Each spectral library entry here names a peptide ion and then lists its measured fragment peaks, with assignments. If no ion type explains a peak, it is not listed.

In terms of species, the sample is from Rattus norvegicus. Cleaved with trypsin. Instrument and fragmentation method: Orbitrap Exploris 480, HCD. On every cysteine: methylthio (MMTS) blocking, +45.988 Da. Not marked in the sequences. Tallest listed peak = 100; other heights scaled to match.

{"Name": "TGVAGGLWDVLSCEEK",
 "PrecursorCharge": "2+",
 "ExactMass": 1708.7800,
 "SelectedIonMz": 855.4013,
 "peakList": {"129.102": [36, "y1-18"], "147.113": [43, "y1"], "159.077": [31, "b2"], "159.092": [30, "immonium W"], "258.144": [85, "b3"], "299.172": [33, "int AGGL"], "641.226": [44, "y5"], "754.306": [33, "y6"], "853.384": [30, "y7"], "968.415": [64, "y8"], "1154.490": [100, "y9"], "1324.596": [40, "y11"], "1381.620": [82, "y12"], "1452.653": [63, "y13"]}}
Estimated probability: 0.99